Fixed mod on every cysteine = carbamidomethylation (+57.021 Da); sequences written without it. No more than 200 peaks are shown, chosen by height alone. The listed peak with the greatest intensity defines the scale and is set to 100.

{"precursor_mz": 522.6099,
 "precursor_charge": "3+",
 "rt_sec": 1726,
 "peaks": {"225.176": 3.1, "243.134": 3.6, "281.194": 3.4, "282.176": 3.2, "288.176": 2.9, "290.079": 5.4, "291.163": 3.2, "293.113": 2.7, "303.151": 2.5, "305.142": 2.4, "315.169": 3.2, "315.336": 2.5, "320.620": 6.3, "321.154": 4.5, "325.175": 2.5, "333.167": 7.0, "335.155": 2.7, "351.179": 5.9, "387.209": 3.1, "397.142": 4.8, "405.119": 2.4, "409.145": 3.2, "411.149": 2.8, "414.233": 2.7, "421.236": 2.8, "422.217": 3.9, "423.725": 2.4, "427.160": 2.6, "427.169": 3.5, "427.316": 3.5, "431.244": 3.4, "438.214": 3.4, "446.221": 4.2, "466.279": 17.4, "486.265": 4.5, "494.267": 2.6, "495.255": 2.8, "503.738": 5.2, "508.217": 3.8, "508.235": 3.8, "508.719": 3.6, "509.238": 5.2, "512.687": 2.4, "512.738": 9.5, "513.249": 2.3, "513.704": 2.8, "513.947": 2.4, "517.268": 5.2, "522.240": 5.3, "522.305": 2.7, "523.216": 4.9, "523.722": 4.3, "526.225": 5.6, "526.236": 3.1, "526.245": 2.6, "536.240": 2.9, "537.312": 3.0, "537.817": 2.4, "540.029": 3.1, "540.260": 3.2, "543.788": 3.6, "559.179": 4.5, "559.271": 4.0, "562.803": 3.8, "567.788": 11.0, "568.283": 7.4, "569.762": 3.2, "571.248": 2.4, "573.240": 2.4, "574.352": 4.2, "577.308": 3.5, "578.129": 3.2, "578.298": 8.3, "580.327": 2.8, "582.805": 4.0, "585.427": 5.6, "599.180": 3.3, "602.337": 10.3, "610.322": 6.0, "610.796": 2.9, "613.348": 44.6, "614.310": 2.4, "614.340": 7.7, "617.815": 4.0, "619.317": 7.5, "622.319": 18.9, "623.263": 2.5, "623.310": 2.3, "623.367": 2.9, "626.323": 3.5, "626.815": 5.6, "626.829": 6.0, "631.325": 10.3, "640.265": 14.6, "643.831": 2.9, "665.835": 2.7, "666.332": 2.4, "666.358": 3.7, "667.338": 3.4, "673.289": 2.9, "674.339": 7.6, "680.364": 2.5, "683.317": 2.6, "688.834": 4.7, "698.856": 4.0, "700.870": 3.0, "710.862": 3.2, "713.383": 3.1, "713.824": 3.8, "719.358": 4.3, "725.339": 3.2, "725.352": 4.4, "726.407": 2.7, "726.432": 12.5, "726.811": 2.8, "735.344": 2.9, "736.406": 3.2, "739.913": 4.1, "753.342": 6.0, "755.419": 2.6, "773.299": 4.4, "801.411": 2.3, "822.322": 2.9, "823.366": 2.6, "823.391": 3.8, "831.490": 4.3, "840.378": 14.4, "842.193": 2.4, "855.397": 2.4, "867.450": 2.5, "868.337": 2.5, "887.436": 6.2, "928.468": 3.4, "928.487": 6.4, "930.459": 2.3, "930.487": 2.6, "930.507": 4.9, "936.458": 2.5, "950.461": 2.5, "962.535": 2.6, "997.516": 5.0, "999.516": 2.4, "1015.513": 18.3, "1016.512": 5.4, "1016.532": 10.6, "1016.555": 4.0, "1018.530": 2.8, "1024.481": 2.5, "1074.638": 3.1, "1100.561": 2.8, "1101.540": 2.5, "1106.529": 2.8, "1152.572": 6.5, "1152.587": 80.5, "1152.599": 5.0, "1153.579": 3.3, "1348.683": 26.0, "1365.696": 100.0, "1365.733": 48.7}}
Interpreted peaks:
466.28: y3 +YRK
613.35: y4 +F
726.43: y5 +I
421.24: y6^2 +D
928.49: y7 +S
1015.51: y8 +S
1152.59: y9 +H
626.32: y10^2 +V
1365.70: y11 +N
315.17: b3 +SIN
414.23: b4 +V
725.35: b7 +HSS
840.38: b8 +D
1100.56: b10 +IF
997.52: y8-H2O
567.79: y9-H2O^2
617.82: y10-NH3^2
1348.68: y11-NH3
674.34: y11-H2O^2
823.37: b8-NH3
936.46: b9-NH3
623.31: b11-H2O^2
351.18: internal NVH
427.16: internal HSSD
438.21: internal NVHS
580.33: internal IFYR
1016.51: y8 M+1
Possible identities: {"SINVHSSDIFYRK": 0.99}
Molecular formula: C70H108N20O21
Precursor error: +5.2 ppm
Intensity explained: 41%
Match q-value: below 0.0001
Source protein: Uridine phosphorylase (deoD, A0A3M7TEY6)
Position in protein: 150-162
Taxon: Chryseobacterium nematophagum
Residues the ladder does not order: S1-I2, Y11-K13

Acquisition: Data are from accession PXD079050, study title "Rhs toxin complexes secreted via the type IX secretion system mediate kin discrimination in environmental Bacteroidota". The biological source of the sample is Chryseobacterium nematophagum. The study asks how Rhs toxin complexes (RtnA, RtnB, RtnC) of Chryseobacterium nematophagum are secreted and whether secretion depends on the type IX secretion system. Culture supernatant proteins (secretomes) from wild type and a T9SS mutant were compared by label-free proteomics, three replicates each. Conditions of this sample: material: culture supernatant (secreted proteins); time: overnight culture; extract: TCA precipitation. Proteins were subjected to digestion with trypsin. MS instrument: timsTOF HT.